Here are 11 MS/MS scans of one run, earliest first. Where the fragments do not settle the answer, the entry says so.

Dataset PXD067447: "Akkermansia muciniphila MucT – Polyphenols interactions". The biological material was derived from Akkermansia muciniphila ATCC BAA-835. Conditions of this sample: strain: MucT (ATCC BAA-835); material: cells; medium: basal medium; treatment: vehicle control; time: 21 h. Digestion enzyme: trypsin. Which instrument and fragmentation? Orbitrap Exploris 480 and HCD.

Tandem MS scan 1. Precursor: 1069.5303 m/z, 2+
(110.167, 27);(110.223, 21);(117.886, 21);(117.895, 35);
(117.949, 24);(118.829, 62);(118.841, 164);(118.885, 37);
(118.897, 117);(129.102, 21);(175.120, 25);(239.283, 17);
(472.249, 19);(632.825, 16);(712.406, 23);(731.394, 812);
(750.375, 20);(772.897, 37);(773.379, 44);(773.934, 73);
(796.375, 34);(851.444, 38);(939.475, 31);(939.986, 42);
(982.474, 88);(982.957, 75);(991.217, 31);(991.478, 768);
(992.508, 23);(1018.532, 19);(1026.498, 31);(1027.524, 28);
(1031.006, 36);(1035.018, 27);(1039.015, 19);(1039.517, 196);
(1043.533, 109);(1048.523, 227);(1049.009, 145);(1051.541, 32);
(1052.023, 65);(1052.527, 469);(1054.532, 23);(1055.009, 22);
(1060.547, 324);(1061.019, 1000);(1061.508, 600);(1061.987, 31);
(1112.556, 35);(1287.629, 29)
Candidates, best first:
1. RVSELHEFNPMLGHRGCR (confidence 90%)
Protein: Pyruvate, phosphate dikinase (Amuc_1974, B2UNS1); Protein positions: 691-708
Fragment annotation: 175.120 -> y1; 472.249 -> b4; 851.444 -> b7; 982.474 -> b17^2+; 982.957 -> y17-17^2+; 991.478 -> y17^2+; 1026.498 -> y9; 1061.019 -> precursor-17^2+; 1112.556 -> b9; 1287.629 -> y11

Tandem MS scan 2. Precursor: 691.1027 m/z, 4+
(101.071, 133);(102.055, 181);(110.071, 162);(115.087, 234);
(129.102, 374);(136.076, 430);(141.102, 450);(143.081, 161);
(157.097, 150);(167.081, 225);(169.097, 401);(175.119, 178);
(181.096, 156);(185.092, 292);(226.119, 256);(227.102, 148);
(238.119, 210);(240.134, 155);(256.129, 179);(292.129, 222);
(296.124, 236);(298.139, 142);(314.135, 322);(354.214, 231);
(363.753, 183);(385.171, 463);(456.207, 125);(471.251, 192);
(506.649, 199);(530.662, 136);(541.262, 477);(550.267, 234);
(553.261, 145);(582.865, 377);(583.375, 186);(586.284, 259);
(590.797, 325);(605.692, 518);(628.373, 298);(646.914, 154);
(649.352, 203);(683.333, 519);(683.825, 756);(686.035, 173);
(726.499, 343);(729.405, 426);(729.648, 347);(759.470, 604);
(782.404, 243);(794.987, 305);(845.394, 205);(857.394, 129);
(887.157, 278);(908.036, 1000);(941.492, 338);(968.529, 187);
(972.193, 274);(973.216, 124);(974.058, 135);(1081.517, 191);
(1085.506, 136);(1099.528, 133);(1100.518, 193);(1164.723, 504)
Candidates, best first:
1. YQNVVADTKMRDSIAQPDTPPSSIK (confidence 60%)
Fragment annotation: 101.071 -> imm Q; 129.102 -> y1-18; 136.076 -> imm Y; 292.129 -> b2; 471.251 -> y9^2+; 541.262 -> b14^3+; 628.373 -> y6; 729.405 -> y7; 941.492 -> y9

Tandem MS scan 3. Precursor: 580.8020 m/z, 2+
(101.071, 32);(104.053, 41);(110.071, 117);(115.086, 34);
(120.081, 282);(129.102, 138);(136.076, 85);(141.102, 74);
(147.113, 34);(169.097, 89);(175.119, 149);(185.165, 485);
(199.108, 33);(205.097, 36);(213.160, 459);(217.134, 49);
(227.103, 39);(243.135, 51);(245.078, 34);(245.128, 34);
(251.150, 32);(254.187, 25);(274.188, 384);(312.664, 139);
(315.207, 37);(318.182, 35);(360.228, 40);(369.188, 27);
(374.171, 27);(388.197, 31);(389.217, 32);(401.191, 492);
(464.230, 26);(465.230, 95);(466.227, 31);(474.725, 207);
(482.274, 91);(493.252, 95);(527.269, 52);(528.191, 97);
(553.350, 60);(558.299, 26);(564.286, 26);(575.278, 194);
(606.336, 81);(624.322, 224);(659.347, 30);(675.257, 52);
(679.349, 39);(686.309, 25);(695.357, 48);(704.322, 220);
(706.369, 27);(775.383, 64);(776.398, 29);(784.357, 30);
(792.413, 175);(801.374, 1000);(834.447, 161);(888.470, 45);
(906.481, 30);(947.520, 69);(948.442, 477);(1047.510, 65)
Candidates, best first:
1. IVFPEGEDVR (confidence 99%)
Protein: Phosphate acetyltransferase (Amuc_1428, B2UKX7); Protein positions: 28-37
Fragment annotation: 120.081 -> imm F; 175.119 -> y1; 185.165 -> a2; 199.108 -> int(PE-28); 213.160 -> b2; 217.134 -> int(FP-28); 227.103 -> int(PE); 245.078 -> int(ED); 245.128 -> int(FP); 274.188 -> y2; 360.228 -> b3; 374.171 -> int(FPE); 389.217 -> y3; 401.191 -> y7^2+; 474.725 -> y8^2+; 528.191 -> int(PEGED); 575.278 -> y5; 686.309 -> y6-18; 704.322 -> y6; 801.374 -> y7; 948.442 -> y8; 1047.510 -> y9

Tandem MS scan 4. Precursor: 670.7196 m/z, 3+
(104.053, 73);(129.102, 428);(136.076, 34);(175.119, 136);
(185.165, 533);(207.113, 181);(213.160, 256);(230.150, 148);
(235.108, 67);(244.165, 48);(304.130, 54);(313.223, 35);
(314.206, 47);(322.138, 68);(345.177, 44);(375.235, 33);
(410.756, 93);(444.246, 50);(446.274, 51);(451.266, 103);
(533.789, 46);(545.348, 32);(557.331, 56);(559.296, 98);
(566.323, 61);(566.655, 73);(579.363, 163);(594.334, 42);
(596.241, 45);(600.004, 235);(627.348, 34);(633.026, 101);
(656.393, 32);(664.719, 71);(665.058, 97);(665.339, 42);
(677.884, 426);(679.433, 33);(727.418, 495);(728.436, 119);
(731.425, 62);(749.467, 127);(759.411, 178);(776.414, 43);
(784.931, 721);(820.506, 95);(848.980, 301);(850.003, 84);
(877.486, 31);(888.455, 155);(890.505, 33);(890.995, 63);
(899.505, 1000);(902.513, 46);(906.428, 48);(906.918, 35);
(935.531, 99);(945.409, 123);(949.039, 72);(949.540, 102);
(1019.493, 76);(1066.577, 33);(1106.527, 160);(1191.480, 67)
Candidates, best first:
1. LVTKDVPIRQEWVGTLR (confidence 99%)
Protein: Efflux transporter, RND family, MFP subunit (Amuc_2041, B2UP80); Protein positions: 47-63
Fragment annotation: 175.119 -> y1; 185.165 -> a2; 213.160 -> b2; 230.150 -> int(TK); 314.206 -> b3; 345.177 -> int(TKD); 444.246 -> int(VTKD); 446.274 -> y4; 557.331 -> b5; 566.323 -> y14^3+; 566.655 -> y14^3+ iso1; 600.004 -> y15^3+; 633.026 -> y16^3+; 656.393 -> b6; 664.719 -> precursor-18^3+; 665.058 -> precursor-18^3+ iso1; 677.884 -> y11^2+; 727.418 -> y12^2+; 731.425 -> y6; 776.414 -> y13-17^2+; 784.931 -> y13^2+; 848.980 -> y14^2+; 890.505 -> y15-18^2+; 890.995 -> y15-17^2+; 899.505 -> y15^2+; 949.039 -> y16^2+; 949.540 -> y16^2+ iso1
Another precursor seems to contribute: KALNECNGDMDAAVKYLR [z=3] - 313.223 -> b3; 451.266 -> y3; 579.363 -> y4; 749.467 -> y6; 820.506 -> y7; 935.531 -> y8; 945.409 -> b9; 1066.577 -> y9; 1191.480 -> b11

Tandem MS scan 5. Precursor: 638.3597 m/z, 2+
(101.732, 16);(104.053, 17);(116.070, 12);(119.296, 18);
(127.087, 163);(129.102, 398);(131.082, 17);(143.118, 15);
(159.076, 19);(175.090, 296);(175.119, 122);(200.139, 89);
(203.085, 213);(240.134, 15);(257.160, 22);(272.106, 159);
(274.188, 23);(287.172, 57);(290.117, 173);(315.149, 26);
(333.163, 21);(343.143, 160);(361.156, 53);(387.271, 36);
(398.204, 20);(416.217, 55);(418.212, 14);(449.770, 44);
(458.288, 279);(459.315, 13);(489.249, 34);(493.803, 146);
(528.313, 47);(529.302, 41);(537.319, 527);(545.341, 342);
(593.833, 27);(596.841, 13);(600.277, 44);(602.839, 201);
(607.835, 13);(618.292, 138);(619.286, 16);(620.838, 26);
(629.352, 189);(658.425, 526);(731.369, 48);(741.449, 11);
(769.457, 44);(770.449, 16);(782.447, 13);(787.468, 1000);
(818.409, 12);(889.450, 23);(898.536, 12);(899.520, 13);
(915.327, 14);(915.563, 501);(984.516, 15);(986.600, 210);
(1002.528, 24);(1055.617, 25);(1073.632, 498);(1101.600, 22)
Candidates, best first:
1. AMSAKELSALVR (confidence 99%)
Protein: Large ribosomal subunit protein uL29 (rpmC, B2UMT1); Protein positions: 12-23
Fragment annotation: 104.053 -> imm M; 131.082 -> int(SA-28); 159.076 -> int(SA); 175.090 -> a2; 175.119 -> y1; 200.139 -> int(AK); 203.085 -> b2; 257.160 -> y2-17; 272.106 -> b3-18; 274.188 -> y2; 287.172 -> int(SAK); 290.117 -> b3; 343.143 -> b4-18; 361.156 -> b4; 387.271 -> y3; 416.217 -> int(SAKE); 418.212 -> int(MSAK); 449.770 -> y8-17^2+; 458.288 -> y8^2+; 489.249 -> b5; 493.803 -> y9^2+; 528.313 -> y5-17; 537.319 -> y10^2+; 545.341 -> y5; 593.833 -> y11-18^2+; 600.277 -> b6-18; 602.839 -> y11^2+; 618.292 -> b6; 629.352 -> precursor-18^2+; 658.425 -> y6; 731.369 -> b7; 769.457 -> y7-18; 787.468 -> y7; 818.409 -> b8; 889.450 -> b9; 898.536 -> y8-17; 915.563 -> y8; 984.516 -> b10-18; 986.600 -> y9; 1002.528 -> b10; 1055.617 -> y10-18; 1073.632 -> y10; 1101.600 -> b11

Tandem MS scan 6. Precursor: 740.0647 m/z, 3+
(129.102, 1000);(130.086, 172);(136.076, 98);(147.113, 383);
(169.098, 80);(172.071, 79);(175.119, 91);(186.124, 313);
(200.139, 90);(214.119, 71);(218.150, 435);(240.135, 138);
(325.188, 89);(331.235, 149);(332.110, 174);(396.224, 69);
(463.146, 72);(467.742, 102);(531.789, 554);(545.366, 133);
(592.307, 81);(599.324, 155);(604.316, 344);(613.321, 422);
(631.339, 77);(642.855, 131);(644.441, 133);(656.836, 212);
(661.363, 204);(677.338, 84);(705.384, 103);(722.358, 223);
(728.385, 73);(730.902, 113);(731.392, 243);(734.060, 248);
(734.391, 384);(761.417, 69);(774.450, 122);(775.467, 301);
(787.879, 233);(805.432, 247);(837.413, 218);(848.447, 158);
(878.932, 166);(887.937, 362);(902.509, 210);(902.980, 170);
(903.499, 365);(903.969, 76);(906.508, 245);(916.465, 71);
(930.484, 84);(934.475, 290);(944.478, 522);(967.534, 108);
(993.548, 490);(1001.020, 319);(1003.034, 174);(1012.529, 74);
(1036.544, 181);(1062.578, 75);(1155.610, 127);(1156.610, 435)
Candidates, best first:
1. NVGRYSKEKYSMMVTLLAK (confidence 99%)
Protein: Uncharacterized protein (Amuc_0126, B2ULS6); Protein positions: 426-444
Fragment annotation: 129.102 -> y1-18; 130.086 -> y1-17; 136.076 -> imm Y; 147.113 -> y1; 186.124 -> a2; 200.139 -> y2-18; 214.119 -> b2; 218.150 -> y2; 331.235 -> y3; 467.742 -> b8^2+; 531.789 -> b9^2+; 545.366 -> y5; 604.316 -> b10-18^2+; 613.321 -> b10^2+; 642.855 -> y11^2+; 644.441 -> y6; 656.836 -> b11^2+; 677.338 -> b6; 722.358 -> b12^2+; 734.060 -> precursor-18^3+; 734.391 -> precursor-17^3+; 787.879 -> b13^2+; 805.432 -> b7; 837.413 -> b14^2+; 878.932 -> b15-18^2+; 887.937 -> b15^2+; 906.508 -> y8; 916.465 -> b8-18; 934.475 -> b8; 944.478 -> b16^2+; 993.548 -> y9; 1001.020 -> b17^2+; 1003.034 -> y17^2+; 1036.544 -> b18^2+; 1062.578 -> b9; 1156.610 -> y10

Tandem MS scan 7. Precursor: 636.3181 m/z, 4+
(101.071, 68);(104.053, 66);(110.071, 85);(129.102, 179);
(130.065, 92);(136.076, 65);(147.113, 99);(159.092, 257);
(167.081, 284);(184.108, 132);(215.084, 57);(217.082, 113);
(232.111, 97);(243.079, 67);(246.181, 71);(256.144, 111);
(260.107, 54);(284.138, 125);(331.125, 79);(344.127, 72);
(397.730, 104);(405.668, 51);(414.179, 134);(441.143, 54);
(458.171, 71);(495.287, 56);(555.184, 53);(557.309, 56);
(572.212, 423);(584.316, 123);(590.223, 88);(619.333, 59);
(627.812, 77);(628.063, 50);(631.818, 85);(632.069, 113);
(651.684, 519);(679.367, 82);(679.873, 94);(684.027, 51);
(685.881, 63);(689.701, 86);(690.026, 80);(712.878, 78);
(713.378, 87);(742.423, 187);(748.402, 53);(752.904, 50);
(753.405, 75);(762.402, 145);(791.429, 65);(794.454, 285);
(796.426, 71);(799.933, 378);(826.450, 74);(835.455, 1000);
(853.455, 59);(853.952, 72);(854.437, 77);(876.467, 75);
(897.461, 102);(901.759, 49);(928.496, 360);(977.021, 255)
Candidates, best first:
1. QMTDNPWADIERKYPINSHVK (confidence 99%)
Protein: 30S ribosomal protein S1 (Amuc_0247, B2UME1); Protein positions: 255-275
Fragment annotation: 101.071 -> a1; 104.053 -> imm M; 110.071 -> imm H; 129.102 -> y1-18; 136.076 -> imm Y; 147.113 -> y1; 159.092 -> imm W; 217.082 -> int(TD); 232.111 -> a2; 243.079 -> b2-17; 246.181 -> y2; 256.144 -> int(PW-28); 260.107 -> b2; 284.138 -> int(PW); 331.125 -> int(TDN); 344.127 -> b3-17; 397.730 -> y7^2+; 458.171 -> b4-18; 495.287 -> y12^3+; 557.309 -> y14^3+; 572.212 -> b5-18; 584.316 -> y5; 590.223 -> b5; 619.333 -> y15^3+; 631.818 -> precursor-18^4+; 632.069 -> precursor-18^4+ iso1; 651.684 -> y16^3+; 685.881 -> y11^2+; 689.701 -> y17^3+; 742.423 -> y12^2+; 791.429 -> y13-17^2+; 794.454 -> y7; 799.933 -> y13^2+; 826.450 -> y14-18^2+; 835.455 -> y14^2+; 928.496 -> y15^2+; 977.021 -> y16^2+

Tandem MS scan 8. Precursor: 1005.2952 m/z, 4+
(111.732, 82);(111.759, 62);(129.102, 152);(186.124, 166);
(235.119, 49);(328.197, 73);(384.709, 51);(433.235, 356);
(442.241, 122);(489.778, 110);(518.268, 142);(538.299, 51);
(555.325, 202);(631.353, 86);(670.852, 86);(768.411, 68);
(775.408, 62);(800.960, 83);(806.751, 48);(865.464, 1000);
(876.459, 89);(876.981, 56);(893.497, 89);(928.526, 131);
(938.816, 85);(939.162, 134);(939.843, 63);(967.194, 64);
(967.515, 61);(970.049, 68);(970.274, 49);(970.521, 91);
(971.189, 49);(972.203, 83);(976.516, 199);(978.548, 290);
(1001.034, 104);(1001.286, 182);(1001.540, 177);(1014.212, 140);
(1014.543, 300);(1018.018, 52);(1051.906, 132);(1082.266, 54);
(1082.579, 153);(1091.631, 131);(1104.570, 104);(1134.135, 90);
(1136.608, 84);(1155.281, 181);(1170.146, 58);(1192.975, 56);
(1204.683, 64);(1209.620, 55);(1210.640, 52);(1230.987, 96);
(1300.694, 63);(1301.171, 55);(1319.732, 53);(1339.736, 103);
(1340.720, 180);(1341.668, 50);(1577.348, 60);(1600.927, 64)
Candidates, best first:
1. AAGKNIGYLTDVHPKDAPGEKPSAPIADLILPHLGANTR (confidence 99%)
Protein: D-3-phosphoglycerate dehydrogenase (Amuc_0705, B2UQ07); Protein positions: 244-282
Fragment annotation: 186.124 -> int(GK); 235.119 -> int(HP); 328.197 -> b4; 384.709 -> y7^2+; 433.235 -> y8^2+; 442.241 -> b5; 489.778 -> y9^2+; 518.268 -> y5; 538.299 -> b6-17; 555.325 -> b6; 631.353 -> y6; 670.852 -> b13^2+; 768.411 -> y7; 775.408 -> b8; 800.960 -> y15^2+; 806.751 -> b24^3+; 865.464 -> y8; 876.459 -> b17^2+; 893.497 -> y26^3+; 928.526 -> y18^2+; 938.816 -> b28^3+; 972.203 -> y28^3+; 976.516 -> b29^3+; 978.548 -> y9; 1001.034 -> precursor-17^4+; 1001.286 -> precursor-17^4+ iso1; 1001.540 -> precursor-17^4+ iso2; 1014.212 -> b30^3+; 1014.543 -> b30^3+ iso1; 1018.018 -> b20^2+; 1051.906 -> b31^3+; 1091.631 -> y10; 1104.570 -> b11; 1134.135 -> y22^2+; 1155.281 -> y33^3+; 1192.975 -> y34^3+; 1209.620 -> b24^2+; 1230.987 -> y35^3+; 1319.732 -> y12; 1339.736 -> y26^2+; 1577.348 -> b31^2+; 1600.927 -> y15

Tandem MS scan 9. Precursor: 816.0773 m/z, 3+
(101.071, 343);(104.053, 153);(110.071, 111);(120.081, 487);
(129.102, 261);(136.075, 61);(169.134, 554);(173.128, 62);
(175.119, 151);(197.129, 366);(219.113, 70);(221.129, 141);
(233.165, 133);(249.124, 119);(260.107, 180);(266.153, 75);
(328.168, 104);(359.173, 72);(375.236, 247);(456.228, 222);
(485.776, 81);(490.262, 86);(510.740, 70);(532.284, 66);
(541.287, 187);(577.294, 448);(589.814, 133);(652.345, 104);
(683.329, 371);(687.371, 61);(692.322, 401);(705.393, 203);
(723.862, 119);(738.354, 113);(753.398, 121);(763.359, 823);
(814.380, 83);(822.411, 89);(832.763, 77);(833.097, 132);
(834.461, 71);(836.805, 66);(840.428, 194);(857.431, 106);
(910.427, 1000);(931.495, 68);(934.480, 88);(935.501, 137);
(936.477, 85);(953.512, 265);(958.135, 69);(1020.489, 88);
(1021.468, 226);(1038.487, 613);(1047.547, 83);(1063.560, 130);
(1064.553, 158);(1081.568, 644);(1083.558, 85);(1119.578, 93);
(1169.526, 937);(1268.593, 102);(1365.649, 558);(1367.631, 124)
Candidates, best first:
1. FTQKFTSLQPVMQFADSDSLR (confidence 99%)
Protein: oligopeptidase A (Amuc_2167, B2UPU6); Protein positions: 218-238
Fragment annotation: 101.071 -> imm Q; 104.053 -> imm M; 120.081 -> imm F; 169.134 -> int(PV-28); 175.119 -> y1; 197.129 -> int(PV); 219.113 -> int(FA); 221.129 -> a2; 249.124 -> b2; 260.107 -> int(MQ); 328.168 -> int(PVM); 359.173 -> b3-18; 375.236 -> y3; 456.228 -> int(QPVM); 490.262 -> y4; 510.740 -> y9-18^2+; 532.284 -> b9-18^2+; 541.287 -> b9^2+; 577.294 -> y5; 589.814 -> b10^2+; 652.345 -> b5; 683.329 -> y12^2+; 692.322 -> y6; 738.354 -> y13-18^2+; 753.398 -> b6; 763.359 -> y7; 822.411 -> b7-18; 840.428 -> b7; 910.427 -> y8; 935.501 -> b8-18; 936.477 -> b8-17; 953.512 -> b8; 1021.468 -> y9-17; 1038.487 -> y9; 1063.560 -> b9-18; 1081.568 -> b9; 1169.526 -> y10; 1268.593 -> y11; 1365.649 -> y12

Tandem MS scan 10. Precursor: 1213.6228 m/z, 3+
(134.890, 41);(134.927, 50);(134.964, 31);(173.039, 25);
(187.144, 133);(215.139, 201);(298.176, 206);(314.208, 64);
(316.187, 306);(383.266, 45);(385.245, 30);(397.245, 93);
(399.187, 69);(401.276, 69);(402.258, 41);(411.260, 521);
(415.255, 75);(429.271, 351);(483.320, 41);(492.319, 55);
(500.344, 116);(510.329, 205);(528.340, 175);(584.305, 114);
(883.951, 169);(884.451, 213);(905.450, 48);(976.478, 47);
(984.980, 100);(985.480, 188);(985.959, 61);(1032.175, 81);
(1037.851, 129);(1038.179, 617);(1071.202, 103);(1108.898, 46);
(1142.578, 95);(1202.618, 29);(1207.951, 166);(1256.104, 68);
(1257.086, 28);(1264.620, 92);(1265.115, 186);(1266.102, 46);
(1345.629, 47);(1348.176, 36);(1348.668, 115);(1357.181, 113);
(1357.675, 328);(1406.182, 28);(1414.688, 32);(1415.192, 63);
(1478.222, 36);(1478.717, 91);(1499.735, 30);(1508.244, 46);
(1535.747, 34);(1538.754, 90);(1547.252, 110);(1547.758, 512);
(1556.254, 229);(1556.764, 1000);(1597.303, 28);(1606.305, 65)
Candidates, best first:
1. TLTLVPSVDGKPYALDSDGNCWRVYPFIERAR (confidence 90%)
Protein: Aminoglycoside phosphotransferase domain-containing protein (Amuc_0030, B2UL88); Protein positions: 88-119
Fragment annotation: 187.144 -> a2; 215.139 -> b2; 298.176 -> b3-18; 314.208 -> int(TLV); 316.187 -> b3; 397.245 -> int(LVPS); 399.187 -> int(PSVD); 401.276 -> a4; 402.258 -> y3; 411.260 -> b4-18; 429.271 -> b4; 500.344 -> a5; 510.329 -> b5-18; 528.340 -> b5; 584.305 -> int(PSVDGK); 883.951 -> y14^2+; 884.451 -> y14^2+ iso1; 984.980 -> y16^2+; 985.480 -> y16^2+ iso1; 1207.951 -> precursor-17^3+; 1256.104 -> y21-17^2+; 1264.620 -> y21^2+; 1265.115 -> y21^2+ iso1; 1348.176 -> y23-18^2+; 1348.668 -> y23-17^2+; 1357.181 -> y23^2+; 1357.675 -> y23^2+ iso1; 1406.182 -> y24-17^2+; 1414.688 -> y24^2+; 1415.192 -> y24^2+ iso1; 1547.252 -> y27-18^2+; 1547.758 -> y27-17^2+; 1556.254 -> y27^2+

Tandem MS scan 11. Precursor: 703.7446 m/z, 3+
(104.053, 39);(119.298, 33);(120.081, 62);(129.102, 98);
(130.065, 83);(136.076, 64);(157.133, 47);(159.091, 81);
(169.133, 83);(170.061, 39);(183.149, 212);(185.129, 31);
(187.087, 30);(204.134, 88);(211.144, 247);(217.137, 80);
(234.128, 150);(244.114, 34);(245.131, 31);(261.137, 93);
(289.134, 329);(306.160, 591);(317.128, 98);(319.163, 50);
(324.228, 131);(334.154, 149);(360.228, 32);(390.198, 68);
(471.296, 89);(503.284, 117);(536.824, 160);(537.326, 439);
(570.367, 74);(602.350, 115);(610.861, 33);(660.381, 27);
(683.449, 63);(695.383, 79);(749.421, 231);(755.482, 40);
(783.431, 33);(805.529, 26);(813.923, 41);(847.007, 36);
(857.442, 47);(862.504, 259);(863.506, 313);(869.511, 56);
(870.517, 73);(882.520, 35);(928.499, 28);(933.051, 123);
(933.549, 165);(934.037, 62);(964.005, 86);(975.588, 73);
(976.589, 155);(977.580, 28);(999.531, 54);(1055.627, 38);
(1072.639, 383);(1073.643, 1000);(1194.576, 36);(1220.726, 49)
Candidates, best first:
1. LMTAEDFLAALKYLLRLK (confidence 60%)
Fragment annotation: 104.053 -> imm M; 120.081 -> imm F; 129.102 -> y1-18; 136.076 -> imm Y; 217.137 -> a2; 245.131 -> b2; 805.529 -> y6; 847.007 -> y14^2+; 882.520 -> y15^2+; 933.051 -> y16^2+; 933.549 -> y16^2+ iso1
Another precursor seems to contribute: WFPLLFVLADGK [z=2] - 204.134 -> y2; 319.163 -> y3; 334.154 -> b2; 390.198 -> y4; 503.284 -> y5; 602.350 -> y6; 749.421 -> y7; 862.504 -> y8; 975.588 -> y9; 1072.639 -> y10